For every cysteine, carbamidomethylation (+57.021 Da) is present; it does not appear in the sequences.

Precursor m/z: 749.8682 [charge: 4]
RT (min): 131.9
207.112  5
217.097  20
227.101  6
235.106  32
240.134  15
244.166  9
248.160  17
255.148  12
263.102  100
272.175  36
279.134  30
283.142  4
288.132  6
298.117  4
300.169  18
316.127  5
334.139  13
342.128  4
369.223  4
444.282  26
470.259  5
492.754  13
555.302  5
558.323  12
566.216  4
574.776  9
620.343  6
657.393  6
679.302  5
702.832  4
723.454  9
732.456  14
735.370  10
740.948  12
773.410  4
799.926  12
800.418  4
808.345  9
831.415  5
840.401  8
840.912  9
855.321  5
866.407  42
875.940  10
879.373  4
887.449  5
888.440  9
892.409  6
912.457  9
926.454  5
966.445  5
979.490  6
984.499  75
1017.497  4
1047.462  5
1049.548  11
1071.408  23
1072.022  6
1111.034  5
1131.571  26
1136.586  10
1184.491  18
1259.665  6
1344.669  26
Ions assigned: y2 +TK = 248.160 | y4 +PV = 444.282 | y5 +N = 558.323 | y6 +V = 657.393 | y8 +DD = 887.449 | y9 +P = 984.499 | y9++ = 492.754 | y10 +F = 1131.571 | y11 +K = 1259.665 | y14++ +PLE = 799.926 | y18++ = 1049.548 | y23+++ = 888.440 | b2 +FD = 263.102 | b3 +A = 334.139 | b3-H2O = 316.127 | a2 = 235.106 | PE internal = 227.101 | PED internal = 342.128 | PEDSH internal = 566.216 | PEDSHL internal = 679.302
Proposed sequence: FDAPEDSHLEKEPLEKFPDDVNPVTK (highly likely)
Mods: none; Molecular formula: C134H202N32O46; Calculated monoisotopic mass: 2995.4451 Da; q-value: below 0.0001; Protein: Succinate dehydrogenase assembly factor 4, mitochondrial (SDHAF4, F7F317); Location: 58-83; Protein's organism: Macaca mulatta; Precursor neutral mass: 2995.444 Da; Residues the ladder does not order: F1-D2, P4-H8, L9-E12, P13-E15, P23-V24, T25-K26

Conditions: Species listed for the study: Macaca mulatta and Rattus norvegicus. Enzymatic digestion was performed using trypsin. Source instrument: Q Exactive.